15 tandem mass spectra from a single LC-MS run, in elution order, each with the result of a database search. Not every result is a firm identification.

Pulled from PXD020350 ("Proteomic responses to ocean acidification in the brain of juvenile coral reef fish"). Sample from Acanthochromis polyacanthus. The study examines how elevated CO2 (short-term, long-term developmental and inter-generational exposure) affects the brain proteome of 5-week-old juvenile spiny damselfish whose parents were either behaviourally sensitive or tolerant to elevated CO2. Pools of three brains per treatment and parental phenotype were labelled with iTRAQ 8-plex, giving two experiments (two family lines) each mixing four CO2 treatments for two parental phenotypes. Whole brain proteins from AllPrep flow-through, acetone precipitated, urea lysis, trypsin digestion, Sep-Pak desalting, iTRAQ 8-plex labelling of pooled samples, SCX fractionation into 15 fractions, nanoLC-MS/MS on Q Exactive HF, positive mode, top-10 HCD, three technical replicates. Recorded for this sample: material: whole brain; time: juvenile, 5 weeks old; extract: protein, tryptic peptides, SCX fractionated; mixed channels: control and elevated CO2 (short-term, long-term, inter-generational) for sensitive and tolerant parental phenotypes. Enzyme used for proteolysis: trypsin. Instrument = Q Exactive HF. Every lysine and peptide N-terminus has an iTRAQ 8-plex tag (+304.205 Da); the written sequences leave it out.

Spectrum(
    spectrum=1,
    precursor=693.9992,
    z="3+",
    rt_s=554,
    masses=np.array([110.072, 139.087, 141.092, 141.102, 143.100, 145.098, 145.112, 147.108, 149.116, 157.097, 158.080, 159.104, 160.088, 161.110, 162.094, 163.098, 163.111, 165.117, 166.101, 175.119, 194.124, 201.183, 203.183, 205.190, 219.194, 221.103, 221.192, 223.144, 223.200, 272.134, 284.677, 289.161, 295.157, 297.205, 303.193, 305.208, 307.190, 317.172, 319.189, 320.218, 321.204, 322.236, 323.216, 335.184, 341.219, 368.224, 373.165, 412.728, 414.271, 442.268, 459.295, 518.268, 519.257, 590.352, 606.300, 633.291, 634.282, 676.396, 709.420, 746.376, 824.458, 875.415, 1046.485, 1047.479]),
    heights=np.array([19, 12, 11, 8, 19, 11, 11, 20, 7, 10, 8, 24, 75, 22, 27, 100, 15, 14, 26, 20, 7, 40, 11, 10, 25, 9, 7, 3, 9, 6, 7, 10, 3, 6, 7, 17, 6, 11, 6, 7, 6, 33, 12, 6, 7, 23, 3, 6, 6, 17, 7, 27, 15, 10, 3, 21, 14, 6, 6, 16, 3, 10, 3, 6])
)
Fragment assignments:
175.119: y(1) +R
289.161: y(2) +N
518.268: y(4) +TQ
633.291: y(5) +D
746.376: y(6) +I
875.415: y(7) +E
442.268: b(1) +H
295.157: b(2)^2 +M[+15.9949]
272.134: y(2)-NH3
824.458: b(5)-CH4SO
414.271: a(1)
110.072: immonium H
Matches: {"HM[+15.9949]ALDMGQEIDTQNR at M+1": "55%", "HMALDM[+15.9949]GQEIDTQNR at M+1": "40%"}

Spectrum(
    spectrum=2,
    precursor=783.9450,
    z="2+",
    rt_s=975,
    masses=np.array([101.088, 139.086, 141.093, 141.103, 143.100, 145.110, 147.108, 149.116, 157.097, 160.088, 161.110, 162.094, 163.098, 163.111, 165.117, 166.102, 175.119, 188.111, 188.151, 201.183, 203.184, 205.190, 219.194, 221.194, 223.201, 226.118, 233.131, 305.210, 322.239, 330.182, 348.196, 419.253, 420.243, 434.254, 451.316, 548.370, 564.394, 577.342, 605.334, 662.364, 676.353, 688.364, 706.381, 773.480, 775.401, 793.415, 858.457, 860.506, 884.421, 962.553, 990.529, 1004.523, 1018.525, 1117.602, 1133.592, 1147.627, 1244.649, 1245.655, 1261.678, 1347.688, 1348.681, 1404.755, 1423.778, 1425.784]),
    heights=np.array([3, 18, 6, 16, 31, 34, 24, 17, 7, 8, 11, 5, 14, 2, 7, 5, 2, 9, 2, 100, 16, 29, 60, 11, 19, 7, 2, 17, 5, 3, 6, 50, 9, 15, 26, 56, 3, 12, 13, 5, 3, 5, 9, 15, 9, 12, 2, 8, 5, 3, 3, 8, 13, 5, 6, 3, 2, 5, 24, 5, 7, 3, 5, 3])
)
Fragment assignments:
451.316: y(1) +K
548.370: y(2) +P
773.480: y(4) +PQ
860.506: y(5) +S
419.253: b(1) +N
605.334: b(2) +W
706.381: b(3) +T
793.415: b(4) +S
1018.525: b(6) +PQ
688.364: b(3)-H2O
775.401: b(4)-H2O
577.342: a(2)
990.529: a(6)
305.210: whole tag
Matches: {"NWTSPQPK at M+1": "99%"}

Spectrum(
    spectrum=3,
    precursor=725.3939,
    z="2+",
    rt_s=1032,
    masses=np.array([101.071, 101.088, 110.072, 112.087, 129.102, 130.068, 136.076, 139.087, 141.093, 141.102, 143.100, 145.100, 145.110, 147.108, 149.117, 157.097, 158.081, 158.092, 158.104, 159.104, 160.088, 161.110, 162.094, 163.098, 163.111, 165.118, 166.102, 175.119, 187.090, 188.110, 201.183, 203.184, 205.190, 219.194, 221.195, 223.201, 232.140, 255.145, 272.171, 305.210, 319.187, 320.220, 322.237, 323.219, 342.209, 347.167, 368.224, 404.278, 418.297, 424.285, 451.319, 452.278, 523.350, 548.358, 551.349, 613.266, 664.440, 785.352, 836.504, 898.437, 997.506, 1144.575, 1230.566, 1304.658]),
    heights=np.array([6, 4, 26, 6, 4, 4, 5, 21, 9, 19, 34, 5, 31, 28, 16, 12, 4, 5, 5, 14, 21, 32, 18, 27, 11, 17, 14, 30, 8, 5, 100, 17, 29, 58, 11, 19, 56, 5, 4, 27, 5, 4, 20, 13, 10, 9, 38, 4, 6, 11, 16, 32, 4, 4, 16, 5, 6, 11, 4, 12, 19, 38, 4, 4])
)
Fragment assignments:
175.119: y(1) +R
232.140: y(2) +G
347.167: y(3) +D
613.266: y(5) +HE
785.352: y(7) +TA
898.437: y(8) +I
997.506: y(9) +V
452.278: b(1) +F
551.349: b(2) +V
158.092: y(1)-NH3
424.285: a(1)
523.350: a(2)
110.072: immonium H
112.087: immonium R-NH3
305.210: whole tag
Matches: {"FVITAHEDGR at M+1": "99%"}

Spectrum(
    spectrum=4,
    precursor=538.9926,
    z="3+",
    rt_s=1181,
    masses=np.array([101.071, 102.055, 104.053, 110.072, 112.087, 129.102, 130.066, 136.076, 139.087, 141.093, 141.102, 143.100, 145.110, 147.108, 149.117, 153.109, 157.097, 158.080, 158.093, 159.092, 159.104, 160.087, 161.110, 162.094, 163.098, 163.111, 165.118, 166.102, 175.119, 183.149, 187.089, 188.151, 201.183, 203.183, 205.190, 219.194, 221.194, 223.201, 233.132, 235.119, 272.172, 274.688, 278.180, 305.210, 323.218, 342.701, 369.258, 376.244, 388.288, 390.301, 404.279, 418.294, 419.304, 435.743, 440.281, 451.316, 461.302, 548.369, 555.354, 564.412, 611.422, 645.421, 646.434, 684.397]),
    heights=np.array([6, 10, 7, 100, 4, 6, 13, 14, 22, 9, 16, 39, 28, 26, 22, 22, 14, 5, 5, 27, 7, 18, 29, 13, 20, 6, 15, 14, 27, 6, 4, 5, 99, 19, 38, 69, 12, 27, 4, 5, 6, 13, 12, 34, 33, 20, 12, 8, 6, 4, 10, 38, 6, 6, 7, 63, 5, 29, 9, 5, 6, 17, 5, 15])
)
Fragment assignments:
451.316: y(1) +K
548.369: y(2) +P
274.688: y(2)^2
645.421: y(3) +P
323.218: y(3)^2
418.294: b(1) +I
555.354: b(2) +H
278.180: b(2)^2
684.397: b(3) +E
342.701: b(3)^2
435.743: b(4)^2 +W
390.301: a(1)
102.055: immonium E
110.072: immonium H
159.092: immonium W
305.210: whole tag
Matches: {"IHEWVPPK at M+1": "99%"}

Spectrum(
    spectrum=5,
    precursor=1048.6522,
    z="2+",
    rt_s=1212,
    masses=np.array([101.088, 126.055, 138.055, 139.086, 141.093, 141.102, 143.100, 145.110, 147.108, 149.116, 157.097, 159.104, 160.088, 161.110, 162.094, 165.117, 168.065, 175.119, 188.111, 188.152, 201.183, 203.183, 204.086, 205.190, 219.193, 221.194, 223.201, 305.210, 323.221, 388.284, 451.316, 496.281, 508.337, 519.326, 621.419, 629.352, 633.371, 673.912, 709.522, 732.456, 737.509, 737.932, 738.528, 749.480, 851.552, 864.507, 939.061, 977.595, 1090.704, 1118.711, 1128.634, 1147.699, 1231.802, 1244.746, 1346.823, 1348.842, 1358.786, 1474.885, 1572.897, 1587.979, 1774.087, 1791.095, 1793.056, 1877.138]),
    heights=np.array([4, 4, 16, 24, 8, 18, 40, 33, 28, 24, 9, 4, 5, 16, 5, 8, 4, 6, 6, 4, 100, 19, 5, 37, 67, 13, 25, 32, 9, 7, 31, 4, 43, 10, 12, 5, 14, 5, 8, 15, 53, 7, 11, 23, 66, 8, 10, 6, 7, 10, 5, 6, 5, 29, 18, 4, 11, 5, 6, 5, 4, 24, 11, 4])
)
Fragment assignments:
451.316: y(1) +K
508.337: y(2) +G
621.419: y(3) +I
749.480: y(4) +Q
864.507: y(5) +D
977.595: y(6) +L
1147.699: y(8) +GL
1244.746: y(9) +P
1358.786: y(10) +N
737.509: b(1) +K
851.552: b(2) +N
1118.711: b(5) +PGL
1231.802: b(6) +L
1346.823: b(7) +D
673.912: b(7)^2
1474.885: b(8) +Q
737.932: b(8)^2
1587.979: b(9) +I
732.456: y(4)-NH3
709.522: a(1)
305.210: whole tag
Matches: {"KNPGLLDQIGK at M+1": "99%"}

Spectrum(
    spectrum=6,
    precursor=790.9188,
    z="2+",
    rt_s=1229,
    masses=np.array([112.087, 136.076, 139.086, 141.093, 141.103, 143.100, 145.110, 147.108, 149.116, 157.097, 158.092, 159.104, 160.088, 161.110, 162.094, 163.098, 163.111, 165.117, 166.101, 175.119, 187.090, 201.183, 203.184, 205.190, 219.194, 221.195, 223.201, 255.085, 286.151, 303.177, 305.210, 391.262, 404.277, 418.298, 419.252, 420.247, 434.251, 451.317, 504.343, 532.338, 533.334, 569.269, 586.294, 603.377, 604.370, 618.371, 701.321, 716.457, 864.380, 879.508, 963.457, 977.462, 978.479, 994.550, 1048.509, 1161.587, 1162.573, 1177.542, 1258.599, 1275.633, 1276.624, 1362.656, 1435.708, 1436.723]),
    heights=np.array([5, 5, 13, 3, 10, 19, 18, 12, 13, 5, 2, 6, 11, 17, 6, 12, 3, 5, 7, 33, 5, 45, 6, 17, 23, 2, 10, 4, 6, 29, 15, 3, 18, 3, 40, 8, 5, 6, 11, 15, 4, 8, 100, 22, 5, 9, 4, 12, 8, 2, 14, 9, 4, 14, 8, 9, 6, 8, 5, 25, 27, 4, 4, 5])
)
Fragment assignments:
175.119: y(1) +R
303.177: y(2) +Q
586.294: y(5) +GPE
701.321: y(6) +D
864.380: y(7) +Y
977.462: y(8) +I
1048.509: y(9) +A
1161.587: y(10) +L
419.252: b(1) +N
532.338: b(2) +L
603.377: b(3) +A
716.457: b(4) +I
994.550: b(6) +YD
158.092: y(1)-NH3
286.151: y(2)-NH3
569.269: y(5)-NH3
391.262: a(1)
504.343: a(2)
112.087: immonium R-NH3
136.076: immonium Y
305.210: whole tag
Matches: {"NLAIYDGPEQR at M+1": "99%"}

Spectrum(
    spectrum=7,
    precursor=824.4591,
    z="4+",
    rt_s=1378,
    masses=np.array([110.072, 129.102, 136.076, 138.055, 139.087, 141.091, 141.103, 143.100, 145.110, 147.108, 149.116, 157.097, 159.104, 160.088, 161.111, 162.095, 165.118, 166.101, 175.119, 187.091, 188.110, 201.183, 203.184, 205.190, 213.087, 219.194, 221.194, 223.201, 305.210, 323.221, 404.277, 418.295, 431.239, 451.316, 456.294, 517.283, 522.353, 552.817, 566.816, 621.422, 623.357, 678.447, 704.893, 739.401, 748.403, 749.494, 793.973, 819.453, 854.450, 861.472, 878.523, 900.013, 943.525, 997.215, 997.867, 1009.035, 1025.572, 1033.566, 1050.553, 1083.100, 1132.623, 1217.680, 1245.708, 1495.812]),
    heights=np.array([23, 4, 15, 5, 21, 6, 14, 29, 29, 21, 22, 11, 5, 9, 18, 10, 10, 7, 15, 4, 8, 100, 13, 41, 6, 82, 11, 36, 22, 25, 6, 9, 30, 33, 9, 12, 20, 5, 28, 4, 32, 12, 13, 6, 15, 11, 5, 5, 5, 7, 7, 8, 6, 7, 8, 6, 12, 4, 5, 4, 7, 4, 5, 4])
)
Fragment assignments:
451.316: y(1) +K
522.353: y(2) +A
621.422: y(3) +V
678.447: y(4) +G
749.494: y(5) +A
878.523: y(6) +E
793.973: y(9)^2 +EKF
900.013: y(11)^2 +PD
943.525: y(12)^2 +S
861.472: b(5)
431.239: b(5)^2
1033.566: b(7) +TA
517.283: b(7)^2
1132.623: b(8) +V
566.816: b(8)^2
1245.708: b(9) +L
623.357: b(9)^2
704.893: b(10)^2 +Y
1495.812: b(11) +S
748.403: b(11)^2
854.450: b(13)^2 +PD
739.401: b(11)-H2O^2
136.076: immonium Y
305.210: whole tag
Matches: {"TSRPDTAVLYSPDEKFEAGVAK at M+1": "99%"}

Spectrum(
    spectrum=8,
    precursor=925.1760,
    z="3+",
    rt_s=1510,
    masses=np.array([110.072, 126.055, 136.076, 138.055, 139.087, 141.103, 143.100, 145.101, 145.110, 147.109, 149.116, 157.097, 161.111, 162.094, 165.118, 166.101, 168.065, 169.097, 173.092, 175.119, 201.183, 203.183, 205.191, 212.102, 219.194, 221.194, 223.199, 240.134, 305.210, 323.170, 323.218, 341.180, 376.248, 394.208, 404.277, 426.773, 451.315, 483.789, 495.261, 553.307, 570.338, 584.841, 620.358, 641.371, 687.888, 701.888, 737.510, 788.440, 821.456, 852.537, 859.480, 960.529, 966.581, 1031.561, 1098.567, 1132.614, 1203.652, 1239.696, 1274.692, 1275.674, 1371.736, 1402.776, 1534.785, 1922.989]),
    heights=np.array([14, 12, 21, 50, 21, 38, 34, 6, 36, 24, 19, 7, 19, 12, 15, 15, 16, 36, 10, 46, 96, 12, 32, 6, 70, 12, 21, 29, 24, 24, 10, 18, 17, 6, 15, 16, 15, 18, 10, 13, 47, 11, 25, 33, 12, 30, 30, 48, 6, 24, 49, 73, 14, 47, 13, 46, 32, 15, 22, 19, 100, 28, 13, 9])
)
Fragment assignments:
175.119: y(1) +R
570.338: y(5)
641.371: y(6) +A
788.440: y(7) +F
859.480: y(8) +A
960.529: y(9) +T
1031.561: y(10) +A
1132.614: y(11) +T
1203.652: y(12) +A
1274.692: y(13) +A
1371.736: y(14) +P
1534.785: y(15) +Y
737.510: b(1) +K
852.537: b(2) +N[+0.9840]
426.773: b(2)^2
966.581: b(3) +N
483.789: b(3)^2
584.841: b(5)^2 +TT
1239.696: b(6) +A
620.358: b(6)^2
1402.776: b(7) +Y
701.888: b(7)^2
821.456: b(10)^2 +PAA
553.307: y(5)-NH3
141.103: PA-CO internal
169.097: PA internal
173.092: TA internal
212.102: PN internal
240.134: PAA internal
341.180: PAAT internal
136.076: immonium Y
305.210: whole tag
Matches: {"KN[+0.9840]NTTAYPAATATAFAPNIAR": "98%"}

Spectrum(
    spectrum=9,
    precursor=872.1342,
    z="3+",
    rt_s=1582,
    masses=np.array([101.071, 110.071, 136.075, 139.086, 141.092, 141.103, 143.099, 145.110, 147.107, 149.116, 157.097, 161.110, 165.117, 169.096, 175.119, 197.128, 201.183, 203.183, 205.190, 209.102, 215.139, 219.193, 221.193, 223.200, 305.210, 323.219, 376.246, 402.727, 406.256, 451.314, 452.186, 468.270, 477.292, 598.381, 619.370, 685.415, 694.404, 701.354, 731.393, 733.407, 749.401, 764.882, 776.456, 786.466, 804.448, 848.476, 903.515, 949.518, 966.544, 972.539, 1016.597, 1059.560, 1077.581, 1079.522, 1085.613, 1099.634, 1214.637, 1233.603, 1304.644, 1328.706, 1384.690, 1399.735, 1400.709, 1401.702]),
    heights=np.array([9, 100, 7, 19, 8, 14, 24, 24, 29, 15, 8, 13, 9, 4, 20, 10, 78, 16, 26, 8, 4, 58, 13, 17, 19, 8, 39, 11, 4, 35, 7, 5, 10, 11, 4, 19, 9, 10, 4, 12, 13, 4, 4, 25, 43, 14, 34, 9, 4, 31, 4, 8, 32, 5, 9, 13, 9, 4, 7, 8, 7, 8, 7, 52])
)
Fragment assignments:
451.314: y(1) +K
598.381: y(2) +F
685.415: y(3) +S
786.466: y(4) +T
972.539: y(5) +W
1085.613: y(6) +I
1328.706: y(8) +NE
376.246: b(1) +A
477.292: b(2) +T
749.401: b(6)
848.476: b(7) +V
949.518: b(8) +T
1077.581: b(9) +Q
1214.637: b(10) +H
764.882: b(13)^2 +ANE
731.393: b(6)-H2O
1059.560: b(9)-H2O
452.186: HANE internal
101.071: immonium Q
110.071: immonium H
305.210: whole tag
Matches: {"ATGGGTVTQHANEIWTSFK at M+1": "99%"}

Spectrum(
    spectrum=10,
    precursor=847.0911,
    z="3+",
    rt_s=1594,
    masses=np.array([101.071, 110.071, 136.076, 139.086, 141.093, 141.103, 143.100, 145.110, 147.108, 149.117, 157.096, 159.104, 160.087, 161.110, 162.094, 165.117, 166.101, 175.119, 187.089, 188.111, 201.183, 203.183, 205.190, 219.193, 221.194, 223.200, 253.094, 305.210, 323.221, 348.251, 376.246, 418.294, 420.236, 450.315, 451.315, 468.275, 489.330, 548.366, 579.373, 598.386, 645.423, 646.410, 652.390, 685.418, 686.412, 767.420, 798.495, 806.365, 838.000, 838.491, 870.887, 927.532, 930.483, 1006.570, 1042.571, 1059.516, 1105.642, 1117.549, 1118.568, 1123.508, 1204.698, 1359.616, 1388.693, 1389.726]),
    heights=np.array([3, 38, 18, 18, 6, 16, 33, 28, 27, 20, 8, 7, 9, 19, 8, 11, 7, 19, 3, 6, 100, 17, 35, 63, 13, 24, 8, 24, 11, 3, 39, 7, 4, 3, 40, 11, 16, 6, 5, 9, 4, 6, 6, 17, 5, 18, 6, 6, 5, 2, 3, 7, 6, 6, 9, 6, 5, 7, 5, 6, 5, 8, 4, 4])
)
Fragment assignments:
451.315: y(1) +K
598.386: y(2) +F
685.418: y(3) +S
798.495: y(4) +L
927.532: y(5) +E
1042.571: y(6) +D
376.246: b(1) +A
489.330: b(2) +L
652.390: b(3) +Y
767.420: b(4) +D
930.483: b(5) +Y
1059.516: b(6) +E
1359.616: b(9) +GQD
806.365: b(11)^2 +HD
870.887: b(12)^2 +E
348.251: a(1)
101.071: immonium Q
110.071: immonium H
136.076: immonium Y
305.210: whole tag
Matches: {"ALYDYEGQDHDELSFK at M+1": "99%"}

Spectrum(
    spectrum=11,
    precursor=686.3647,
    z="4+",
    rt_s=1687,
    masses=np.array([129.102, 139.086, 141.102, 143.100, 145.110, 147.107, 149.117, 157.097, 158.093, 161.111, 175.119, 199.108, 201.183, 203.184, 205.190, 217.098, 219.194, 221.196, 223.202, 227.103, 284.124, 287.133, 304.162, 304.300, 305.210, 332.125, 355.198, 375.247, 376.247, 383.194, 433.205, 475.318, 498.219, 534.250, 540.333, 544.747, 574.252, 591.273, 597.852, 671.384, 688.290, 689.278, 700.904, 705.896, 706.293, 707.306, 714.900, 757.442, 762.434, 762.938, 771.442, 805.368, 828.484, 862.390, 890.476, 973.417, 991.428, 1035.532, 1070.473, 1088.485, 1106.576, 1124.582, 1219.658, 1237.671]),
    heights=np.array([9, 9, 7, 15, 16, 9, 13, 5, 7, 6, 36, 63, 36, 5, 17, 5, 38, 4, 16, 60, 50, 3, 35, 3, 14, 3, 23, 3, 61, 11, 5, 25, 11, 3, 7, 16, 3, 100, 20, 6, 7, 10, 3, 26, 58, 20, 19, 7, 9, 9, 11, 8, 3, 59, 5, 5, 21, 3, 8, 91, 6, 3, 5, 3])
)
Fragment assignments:
175.119: y(1) +R
304.162: y(2) +E
433.205: y(3) +E
534.250: y(4) +T
591.273: y(5) +G
706.293: y(6) +N[+0.9840]
805.368: y(7) +V
862.390: y(8) +G
991.428: y(9) +E
1088.485: y(10) +P
544.747: y(10)^2
376.247: b(1) +A
475.318: b(2) +V
540.333: b(5)^2 +GKD
597.852: b(6)^2 +D
671.384: b(7)^2 +F
714.900: b(8)^2 +S
771.442: b(9)^2 +L
158.093: y(1)-NH3
287.133: y(2)-NH3
574.252: y(5)-NH3
688.290: y(6)-H2O
689.278: y(6)-NH3
973.417: y(9)-H2O
1070.473: y(10)-H2O
705.896: b(8)-H2O^2
762.434: b(9)-H2O^2
129.102: VG-CO internal
157.097: VG internal
199.108: PE-CO internal
227.103: PE internal
284.124: PEG internal
383.194: PEGV internal
498.219: PEGVN[+0.9840] internal
305.210: whole tag
762.938: b(9)-H2O^2 M+1
Matches: {"AVGKDDFSLIPEGVN[+0.9840]GTEER": "99%"}

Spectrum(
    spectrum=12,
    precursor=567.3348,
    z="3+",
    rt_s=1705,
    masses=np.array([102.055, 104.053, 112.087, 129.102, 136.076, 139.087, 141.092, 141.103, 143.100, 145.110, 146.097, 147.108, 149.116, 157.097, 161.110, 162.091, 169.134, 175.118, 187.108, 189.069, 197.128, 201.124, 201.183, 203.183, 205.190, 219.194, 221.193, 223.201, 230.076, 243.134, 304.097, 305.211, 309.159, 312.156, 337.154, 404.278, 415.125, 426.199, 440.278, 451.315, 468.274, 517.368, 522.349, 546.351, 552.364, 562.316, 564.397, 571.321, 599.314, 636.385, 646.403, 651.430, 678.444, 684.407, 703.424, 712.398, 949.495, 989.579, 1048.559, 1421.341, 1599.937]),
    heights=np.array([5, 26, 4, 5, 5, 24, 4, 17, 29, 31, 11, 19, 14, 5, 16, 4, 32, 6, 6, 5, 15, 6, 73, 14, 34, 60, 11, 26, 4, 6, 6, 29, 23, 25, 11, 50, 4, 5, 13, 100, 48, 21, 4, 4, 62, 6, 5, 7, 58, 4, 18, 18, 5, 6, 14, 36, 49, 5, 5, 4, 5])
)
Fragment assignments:
451.315: y(1) +K
552.364: y(2) +T
651.430: y(3) +V
404.278: b(1) +V
646.403: b(3) +LE
703.424: b(4) +G
949.495: b(6) +MD
1048.559: b(7) +V
304.097: GMD internal
102.055: immonium E
104.053: immonium M
305.211: whole tag
Matches: {"VLEGMDVVTK at M+1": "99%"}

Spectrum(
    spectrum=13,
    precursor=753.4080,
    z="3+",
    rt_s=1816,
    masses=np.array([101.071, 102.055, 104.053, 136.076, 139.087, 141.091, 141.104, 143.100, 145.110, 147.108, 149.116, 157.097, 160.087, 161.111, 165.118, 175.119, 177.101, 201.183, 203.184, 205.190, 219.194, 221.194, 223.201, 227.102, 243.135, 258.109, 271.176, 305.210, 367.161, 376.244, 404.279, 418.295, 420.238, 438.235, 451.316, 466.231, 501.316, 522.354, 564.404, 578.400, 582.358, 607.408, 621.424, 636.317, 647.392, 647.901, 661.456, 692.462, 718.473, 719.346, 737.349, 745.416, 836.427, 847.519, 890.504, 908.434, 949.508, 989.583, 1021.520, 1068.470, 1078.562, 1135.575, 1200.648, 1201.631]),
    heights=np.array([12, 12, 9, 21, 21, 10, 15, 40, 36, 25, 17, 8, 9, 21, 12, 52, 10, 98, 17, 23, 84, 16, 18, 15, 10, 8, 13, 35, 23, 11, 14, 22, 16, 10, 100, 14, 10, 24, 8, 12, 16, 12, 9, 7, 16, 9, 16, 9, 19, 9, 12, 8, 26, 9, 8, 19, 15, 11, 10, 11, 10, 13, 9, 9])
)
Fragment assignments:
451.316: y(1) +K
564.404: y(2) +L
661.456: y(3) +P
718.473: y(4) +G
847.519: y(5) +E
420.238: b(1) +D
636.317: b(3) +SE
737.349: b(4) +T
836.427: b(5) +V
949.508: b(6) +L
1078.562: b(7) +E
1135.575: b(8) +G
719.346: b(4)-H2O
101.071: immonium Q
102.055: immonium E
305.210: whole tag
Matches: {"DSETVLEGFQEGPLK at M+1": "90%", "DSETVLEGFQ[+0.9840]EGPLK": "10%"}

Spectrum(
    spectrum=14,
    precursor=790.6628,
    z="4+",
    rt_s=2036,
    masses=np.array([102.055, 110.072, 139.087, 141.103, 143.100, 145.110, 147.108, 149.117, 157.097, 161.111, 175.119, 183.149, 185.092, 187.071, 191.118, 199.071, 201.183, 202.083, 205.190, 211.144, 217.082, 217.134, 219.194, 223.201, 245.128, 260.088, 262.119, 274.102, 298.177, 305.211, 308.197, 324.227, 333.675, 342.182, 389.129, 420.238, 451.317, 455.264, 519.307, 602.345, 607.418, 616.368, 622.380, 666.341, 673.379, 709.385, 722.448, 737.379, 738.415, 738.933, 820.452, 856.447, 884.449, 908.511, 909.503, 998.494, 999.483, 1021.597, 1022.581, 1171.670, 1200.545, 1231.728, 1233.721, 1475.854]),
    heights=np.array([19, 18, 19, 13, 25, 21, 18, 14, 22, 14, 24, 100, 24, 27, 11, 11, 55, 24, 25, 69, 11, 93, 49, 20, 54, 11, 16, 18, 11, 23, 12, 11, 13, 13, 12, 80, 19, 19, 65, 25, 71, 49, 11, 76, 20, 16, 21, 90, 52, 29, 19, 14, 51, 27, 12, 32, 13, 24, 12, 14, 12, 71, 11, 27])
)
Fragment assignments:
175.119: y(1) +R
607.418: y(2) +K
722.448: y(3) +D
908.511: y(5) +AD
1021.597: y(6) +I
1231.728: y(8) +PI
616.368: y(8)^2
1475.854: y(10) +PF
420.238: b(1) +D
519.307: b(2) +V
666.341: b(3) +M[+15.9949]
737.379: b(4) +A
884.449: b(5) +F
998.494: b(6) +N
1200.545: b(8) +SD
820.452: y(4)-NH3
602.345: b(3)-CH4SO
673.379: b(4)-CH4SO
709.385: a(4)
856.447: a(5)
260.088: SDG internal
274.102: GES internal
298.177: SPL internal
308.197: PLP internal
324.227: PII internal
342.182: PFP internal
389.129: SDGE internal
455.264: PLPF internal
102.055: immonium E
305.211: whole tag
Matches: {"DVM[+15.9949]AFNSDGESPLPFPIIADDKR at M+1": "98%"}

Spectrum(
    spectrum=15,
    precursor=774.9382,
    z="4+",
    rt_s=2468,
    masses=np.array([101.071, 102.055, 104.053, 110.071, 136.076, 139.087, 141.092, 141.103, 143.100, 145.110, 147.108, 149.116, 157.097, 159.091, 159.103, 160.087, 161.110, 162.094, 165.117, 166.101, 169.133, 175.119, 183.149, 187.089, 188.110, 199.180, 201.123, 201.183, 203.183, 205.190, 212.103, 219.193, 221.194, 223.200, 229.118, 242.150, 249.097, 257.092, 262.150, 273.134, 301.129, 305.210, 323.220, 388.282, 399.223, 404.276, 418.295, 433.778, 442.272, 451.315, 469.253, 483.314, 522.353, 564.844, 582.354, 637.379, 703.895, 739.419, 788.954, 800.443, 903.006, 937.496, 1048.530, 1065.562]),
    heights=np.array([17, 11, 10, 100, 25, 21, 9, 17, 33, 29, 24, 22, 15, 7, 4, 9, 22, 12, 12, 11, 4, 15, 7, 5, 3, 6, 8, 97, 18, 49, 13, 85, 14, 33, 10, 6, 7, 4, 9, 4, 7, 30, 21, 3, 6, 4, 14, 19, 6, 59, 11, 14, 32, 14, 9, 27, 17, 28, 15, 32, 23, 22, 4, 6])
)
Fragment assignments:
451.315: y(1) +K
522.353: y(2) +A
637.379: y(3) +D
800.443: y(4) +Y
937.496: y(5) +H
469.253: y(5)^2
1065.562: y(6) +Q
433.778: b(2)^2 +KE
483.314: b(3)^2 +V
564.844: b(4)^2 +Y
703.895: b(6)^2 +FM
739.419: b(7)^2 +A
788.954: b(8)^2 +V
903.006: b(10)^2 +ID
1048.530: y(6)-NH3
399.223: AVID internal
101.071: immonium Q
102.055: immonium E
104.053: immonium M
110.071: immonium H
136.076: immonium Y
305.210: whole tag
Matches: {"KEVYFMAVIDILQHYDAK at M+1": "99%"}